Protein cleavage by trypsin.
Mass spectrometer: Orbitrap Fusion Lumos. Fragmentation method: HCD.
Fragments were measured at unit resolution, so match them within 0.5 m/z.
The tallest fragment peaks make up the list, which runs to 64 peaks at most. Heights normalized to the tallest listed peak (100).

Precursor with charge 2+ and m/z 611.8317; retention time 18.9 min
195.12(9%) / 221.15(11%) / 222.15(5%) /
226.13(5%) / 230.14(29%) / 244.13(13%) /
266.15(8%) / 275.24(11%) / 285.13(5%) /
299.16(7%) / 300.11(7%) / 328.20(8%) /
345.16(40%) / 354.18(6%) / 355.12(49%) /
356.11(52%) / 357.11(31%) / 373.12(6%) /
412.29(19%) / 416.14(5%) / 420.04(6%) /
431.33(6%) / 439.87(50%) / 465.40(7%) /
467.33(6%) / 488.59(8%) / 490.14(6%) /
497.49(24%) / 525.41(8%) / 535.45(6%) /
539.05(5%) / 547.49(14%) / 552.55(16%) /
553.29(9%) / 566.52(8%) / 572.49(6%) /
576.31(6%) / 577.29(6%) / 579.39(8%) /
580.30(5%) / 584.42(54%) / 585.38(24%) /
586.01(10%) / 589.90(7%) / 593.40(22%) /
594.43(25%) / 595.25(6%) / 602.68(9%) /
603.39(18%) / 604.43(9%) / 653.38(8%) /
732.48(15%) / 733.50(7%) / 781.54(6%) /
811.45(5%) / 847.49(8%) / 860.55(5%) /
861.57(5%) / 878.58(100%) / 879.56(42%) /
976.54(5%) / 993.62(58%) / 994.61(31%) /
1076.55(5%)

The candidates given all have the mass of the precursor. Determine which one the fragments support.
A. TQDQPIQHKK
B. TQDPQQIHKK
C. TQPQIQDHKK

It is B, TQDPQQIHKK. Number of matched b and y ions: 12 for A, 14 for B and 9 for C.

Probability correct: 0.99
Assigned peaks:
- 275.24: y2 +KK
- 412.29: y3 +H
- 525.41: y4 +I
- 653.38: y5 +Q
- 781.54: y6 +Q
- 878.58: y7 +P
- 439.87: y7^2
- 993.62: y8 +D
- 497.49: y8^2
- 230.14: b2 +TQ
- 345.16: b3 +D
- 811.45: b7
- 1076.55: b9 +HK
- 860.55: y7-H2O
- 861.57: y7-NH3
- 976.54: y8-NH3
- 552.55: y9-H2O^2
- 328.20: b3-NH3
- 553.29: b5-NH3
- 602.68: p-H2O^2
- 879.56: y7 iso1
- 994.61: y8 iso1